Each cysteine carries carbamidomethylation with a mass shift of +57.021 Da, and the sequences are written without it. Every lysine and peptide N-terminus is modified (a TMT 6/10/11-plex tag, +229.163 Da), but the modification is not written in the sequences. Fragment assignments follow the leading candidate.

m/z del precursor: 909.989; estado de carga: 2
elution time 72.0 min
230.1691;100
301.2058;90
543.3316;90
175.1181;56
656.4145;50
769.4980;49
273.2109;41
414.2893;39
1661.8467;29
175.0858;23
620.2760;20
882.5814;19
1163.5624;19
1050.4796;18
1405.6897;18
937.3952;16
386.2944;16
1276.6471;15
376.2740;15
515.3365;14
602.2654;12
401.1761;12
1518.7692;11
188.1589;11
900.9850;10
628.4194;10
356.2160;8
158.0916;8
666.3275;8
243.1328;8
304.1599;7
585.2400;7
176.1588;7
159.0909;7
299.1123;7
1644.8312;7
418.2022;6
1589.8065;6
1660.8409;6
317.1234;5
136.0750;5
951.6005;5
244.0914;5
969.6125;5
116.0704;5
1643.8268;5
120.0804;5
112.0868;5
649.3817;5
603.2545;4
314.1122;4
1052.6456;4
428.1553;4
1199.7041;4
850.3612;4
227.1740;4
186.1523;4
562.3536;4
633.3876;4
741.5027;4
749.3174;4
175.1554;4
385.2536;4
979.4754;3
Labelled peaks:
mz,ion
112.0868,imm. R-NH3
158.0916,y1-NH3
159.0909,imm. W
175.1181,y1
227.1740,internal-IL
230.1691,whole tag
243.1328,internal-IE
244.0914,internal-NE
273.2109,a1
301.2058,b1
304.1599,y2
317.1234,internal-W[Oxidation]N
356.2160,internal-IEI
386.2944,a2
401.1761,y3-NH3
414.2893,b2
418.2022,y3
515.3365,a3
543.3316,b3
602.2654,y4-H2O
603.2545,y4-NH3
620.2760,y4
628.4194,a4
656.4145,b4
741.5027,a5
749.3174,y5
769.4980,b5
850.3612,y6
882.5814,b6
900.9850,p-H2O 2+
937.3952,y7
951.6005,b7-H2O
969.6125,b7
1050.4796,y8
1052.6456,b8-H2O
1163.5624,y9
1199.7041,b9
1276.6471,y10
1405.6897,y11
1518.7692,y12
Assignment: AIEILISTEW[Oxidation]NER
How sure: 0.90
Next best: none
PTMs: oxidation on W10
Elemental formula: C78[13C]4H132N19[15N]O26
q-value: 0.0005
Source protein: Phosphatidylinositol 3-kinase regulatory subunit alpha (Pik3r1, P26450)
Species: Mus musculus
Precursor neutral mass: 1817.963 Da
Stretches of unproven order: none

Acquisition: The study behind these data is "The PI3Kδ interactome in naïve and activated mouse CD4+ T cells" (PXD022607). Source species: Mus musculus. Conditions of this sample: material: CD4+ T cell blasts; extract: streptavidin affinity purification; mixed: p110δ-AviTag vs control pull-down, unstimulated vs TCR-stimulated. The peptides come from proteins digested with trypsin. The mass spectrometer used was Q Exactive Plus, with HCD as the fragmentation method.